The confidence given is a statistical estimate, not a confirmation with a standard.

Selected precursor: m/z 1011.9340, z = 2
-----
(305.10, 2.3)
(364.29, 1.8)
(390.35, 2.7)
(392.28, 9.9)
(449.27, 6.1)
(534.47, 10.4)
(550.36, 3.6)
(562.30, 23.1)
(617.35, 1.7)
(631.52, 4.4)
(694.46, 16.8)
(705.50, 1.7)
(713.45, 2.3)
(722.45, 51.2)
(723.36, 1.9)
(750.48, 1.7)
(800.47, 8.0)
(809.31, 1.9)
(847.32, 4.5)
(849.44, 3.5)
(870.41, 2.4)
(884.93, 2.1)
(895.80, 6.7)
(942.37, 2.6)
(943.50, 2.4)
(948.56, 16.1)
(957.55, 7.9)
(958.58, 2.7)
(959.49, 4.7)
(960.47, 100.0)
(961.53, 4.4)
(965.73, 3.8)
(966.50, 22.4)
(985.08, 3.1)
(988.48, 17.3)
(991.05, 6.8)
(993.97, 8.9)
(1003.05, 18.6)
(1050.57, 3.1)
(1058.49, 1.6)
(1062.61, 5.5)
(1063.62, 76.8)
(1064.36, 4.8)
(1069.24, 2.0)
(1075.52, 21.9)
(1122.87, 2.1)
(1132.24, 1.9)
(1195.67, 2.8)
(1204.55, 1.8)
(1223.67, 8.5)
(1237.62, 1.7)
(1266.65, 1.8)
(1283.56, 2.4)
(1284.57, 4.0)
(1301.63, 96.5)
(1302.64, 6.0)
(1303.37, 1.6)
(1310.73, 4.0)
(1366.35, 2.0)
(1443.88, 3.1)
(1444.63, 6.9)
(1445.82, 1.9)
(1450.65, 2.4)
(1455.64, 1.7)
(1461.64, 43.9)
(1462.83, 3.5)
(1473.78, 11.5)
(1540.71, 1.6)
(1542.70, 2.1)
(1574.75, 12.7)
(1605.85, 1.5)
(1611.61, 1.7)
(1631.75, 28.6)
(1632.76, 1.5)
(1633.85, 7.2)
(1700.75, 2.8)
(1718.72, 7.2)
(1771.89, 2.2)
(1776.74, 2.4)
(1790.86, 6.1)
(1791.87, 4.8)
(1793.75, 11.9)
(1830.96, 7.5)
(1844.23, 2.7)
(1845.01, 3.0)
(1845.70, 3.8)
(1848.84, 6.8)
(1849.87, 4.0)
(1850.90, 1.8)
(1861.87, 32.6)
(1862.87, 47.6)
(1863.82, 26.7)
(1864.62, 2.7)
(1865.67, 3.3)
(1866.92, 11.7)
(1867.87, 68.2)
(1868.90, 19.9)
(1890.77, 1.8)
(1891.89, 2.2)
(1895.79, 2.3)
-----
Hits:
1. [TMTpro]-SGLC[Carbamidomethyl]PEDC[Carbamidomethyl]SYC[Carbamidomethyl]SQR: high
Modified residues: a TMTpro tag on the N-terminus, carbamidomethylation on C4, carbamidomethylation on C8 and carbamidomethylation on C11 | Elemental formula: C74[13C]7H128N22[15N]2O30S3 | Matched intensity: 60% | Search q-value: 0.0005 | From protein: Biotin synthase (bioB, A0A5P2D7X0) | Taxon: Streptomyces venezuelae
Fragment annotation:
390.35,y3
392.28,b1
449.27,b2
534.47,a3
550.36,y4
562.30,b3
694.46,a4
713.45,y5
722.45,b4
723.36,b4 13C
800.47,y6
942.37,y7-H2O
948.56,b6
960.47,y7
961.53,y7 13C
1003.05,precursor-H2O^2+
1063.62,b7
1075.52,y8
1195.67,a8
1223.67,b8
1283.56,y10-H2O
1284.57,y10-NH3
1301.63,y10
1302.64,y10 13C
1310.73,b9
1444.63,y11-NH3
1445.82,y11-NH3 13C
1461.64,y11
1462.83,y11 13C
1473.78,b10
1574.75,y12
1631.75,y13
1632.76,y13 13C
1633.85,b11
1830.96,b13-H2O
1848.84,b13
1849.87,b13 13C

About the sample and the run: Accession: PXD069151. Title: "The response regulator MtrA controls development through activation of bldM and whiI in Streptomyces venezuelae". Biological source: Streptomyces venezuelae. Peptides were produced with trypsin as the protease. Mass spectrometer: Orbitrap Eclipse. Fragmentation method: CID. Fragment masses are of low resolution, good to about 0.5 m/z.